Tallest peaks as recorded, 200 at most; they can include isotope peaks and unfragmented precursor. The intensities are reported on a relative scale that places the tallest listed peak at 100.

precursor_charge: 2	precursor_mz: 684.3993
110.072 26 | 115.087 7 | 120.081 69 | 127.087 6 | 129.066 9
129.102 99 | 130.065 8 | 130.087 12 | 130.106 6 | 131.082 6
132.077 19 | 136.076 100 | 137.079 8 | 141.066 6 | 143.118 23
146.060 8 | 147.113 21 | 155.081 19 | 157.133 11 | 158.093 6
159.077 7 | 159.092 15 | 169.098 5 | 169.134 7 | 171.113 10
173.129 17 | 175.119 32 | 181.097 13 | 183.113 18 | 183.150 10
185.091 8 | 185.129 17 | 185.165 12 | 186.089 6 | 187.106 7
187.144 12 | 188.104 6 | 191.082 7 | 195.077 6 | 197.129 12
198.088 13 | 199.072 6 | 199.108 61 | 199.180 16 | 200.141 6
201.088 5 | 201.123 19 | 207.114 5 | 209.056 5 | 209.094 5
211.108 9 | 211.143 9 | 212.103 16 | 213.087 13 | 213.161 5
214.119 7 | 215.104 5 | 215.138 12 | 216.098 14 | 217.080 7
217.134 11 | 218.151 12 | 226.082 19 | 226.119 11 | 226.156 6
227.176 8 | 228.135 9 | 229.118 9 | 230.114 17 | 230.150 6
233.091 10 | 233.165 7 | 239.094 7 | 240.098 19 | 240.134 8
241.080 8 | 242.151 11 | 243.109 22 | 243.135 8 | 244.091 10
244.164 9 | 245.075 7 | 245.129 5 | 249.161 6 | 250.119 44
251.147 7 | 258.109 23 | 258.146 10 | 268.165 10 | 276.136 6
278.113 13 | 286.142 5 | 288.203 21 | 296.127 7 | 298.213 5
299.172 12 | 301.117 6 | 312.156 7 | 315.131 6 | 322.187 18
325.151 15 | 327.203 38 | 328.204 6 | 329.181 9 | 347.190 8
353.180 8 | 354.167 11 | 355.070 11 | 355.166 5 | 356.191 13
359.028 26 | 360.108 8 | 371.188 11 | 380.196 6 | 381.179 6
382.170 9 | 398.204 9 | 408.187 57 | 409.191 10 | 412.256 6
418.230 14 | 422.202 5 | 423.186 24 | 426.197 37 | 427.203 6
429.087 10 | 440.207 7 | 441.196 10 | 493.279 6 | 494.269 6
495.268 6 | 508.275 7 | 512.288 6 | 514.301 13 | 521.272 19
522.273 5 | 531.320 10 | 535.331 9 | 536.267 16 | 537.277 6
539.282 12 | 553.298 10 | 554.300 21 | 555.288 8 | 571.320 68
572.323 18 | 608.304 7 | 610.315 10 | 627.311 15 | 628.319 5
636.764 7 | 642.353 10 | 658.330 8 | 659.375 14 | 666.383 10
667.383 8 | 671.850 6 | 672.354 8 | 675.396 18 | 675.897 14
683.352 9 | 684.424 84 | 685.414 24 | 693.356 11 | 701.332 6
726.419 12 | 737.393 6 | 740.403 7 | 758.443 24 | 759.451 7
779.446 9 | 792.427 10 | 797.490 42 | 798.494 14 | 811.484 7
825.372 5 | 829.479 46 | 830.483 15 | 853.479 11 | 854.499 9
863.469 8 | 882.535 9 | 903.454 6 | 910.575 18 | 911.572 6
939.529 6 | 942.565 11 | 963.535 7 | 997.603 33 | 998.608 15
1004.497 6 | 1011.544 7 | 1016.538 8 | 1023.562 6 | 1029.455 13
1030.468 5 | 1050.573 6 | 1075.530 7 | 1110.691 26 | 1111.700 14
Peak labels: 175.12 y1 +R, 288.20 y2 +L, 514.30 y4 +PE, 571.32 y5 +G, 910.58 y8 +LLL, 997.60 y9 +S, 1110.69 y10 +L, 258.11 b2 +QE, 371.19 b3 +L, 854.50 b8, 158.09 y1-NH3, 554.30 y5-NH3, 240.10 b2-H2O, 241.08 b2-NH3, 353.18 b3-H2O, 354.17 b3-NH3, 440.21 b4-H2O, 441.20 b4-NH3, 553.30 b5-H2O, 666.38 b6-H2O, 230.11 a2, 675.40 precursor-H2O^2+, 268.17 internal LGP, 572.32 y5 iso1, 667.38 b6-H2O iso1, 675.90 precursor-H2O^2+ iso1, 911.57 y8 iso1, 998.61 y9 iso1, 1111.70 y10 iso1
Possible identities:
- QELSLLLGPELR, very strong, 99%
Chemical formula: C61H106N16O19 | Error: +1.5 ppm | Bond coverage: 7 of 11 | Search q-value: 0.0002 | Observed mass: 1366.784 Da | Order taken from the database: Q1-E2, P9-E10

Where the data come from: The sample is from Tenebrio molitor. The study profiles the proteomes of adult yellow mealworm gonads to follow reproductive ageing. Ovaries and testes were taken from one eclosion cohort at 1, 20 and 50 days after eclosion: newly emerged adults, peak oviposition and post-peak. Recorded for this sample: material: ovary; time: 1 days post-eclosion. Peptides were generated by digestion with trypsin. Precursors were fragmented using HCD; instrument: Q Exactive HF.